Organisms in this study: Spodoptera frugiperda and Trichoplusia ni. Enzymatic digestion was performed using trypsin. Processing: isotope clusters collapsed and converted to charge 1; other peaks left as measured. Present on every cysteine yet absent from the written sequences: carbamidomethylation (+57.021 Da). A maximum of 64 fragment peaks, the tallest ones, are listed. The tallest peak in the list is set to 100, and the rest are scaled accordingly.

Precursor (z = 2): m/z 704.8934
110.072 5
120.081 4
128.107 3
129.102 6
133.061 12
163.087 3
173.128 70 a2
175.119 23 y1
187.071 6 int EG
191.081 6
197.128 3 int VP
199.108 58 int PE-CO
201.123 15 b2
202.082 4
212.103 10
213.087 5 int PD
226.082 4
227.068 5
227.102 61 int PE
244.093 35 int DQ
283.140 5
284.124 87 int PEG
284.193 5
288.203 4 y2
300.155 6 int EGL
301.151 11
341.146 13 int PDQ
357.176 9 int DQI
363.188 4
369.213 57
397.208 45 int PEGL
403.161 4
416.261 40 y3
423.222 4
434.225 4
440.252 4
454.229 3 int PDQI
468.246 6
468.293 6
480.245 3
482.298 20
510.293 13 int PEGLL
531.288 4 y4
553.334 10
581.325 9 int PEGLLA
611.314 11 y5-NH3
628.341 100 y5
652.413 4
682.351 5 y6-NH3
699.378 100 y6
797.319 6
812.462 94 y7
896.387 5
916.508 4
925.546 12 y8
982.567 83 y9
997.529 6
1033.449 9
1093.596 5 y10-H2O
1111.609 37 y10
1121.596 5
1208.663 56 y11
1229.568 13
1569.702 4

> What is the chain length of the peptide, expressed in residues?
The peptide is 13 residues long.

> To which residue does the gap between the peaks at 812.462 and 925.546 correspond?
The distance between the peaks is 113.084, which fits the residue mass of leucine or isoleucine (L/I), 113.084.

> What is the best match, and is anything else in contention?
1. TVPEGLLAPDQIR - almost certain

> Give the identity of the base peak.
m/z 628.341 is assigned as y5, that is, the last 5 residues (PDQIR), charge 1+.

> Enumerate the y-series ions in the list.
y1, y2, y3, y4, y5, y6, y7, y8, y9, y10 and y11.

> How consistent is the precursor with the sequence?
With a calculated m/z of 704.8934, the error comes to 0.0 ppm.

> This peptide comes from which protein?
Pre-mRNA-processing factor 19 (LOC118267033, A0A2H1VX99, Spodoptera frugiperda), residues 189 to 201; number of other genes with the same peptide: 1.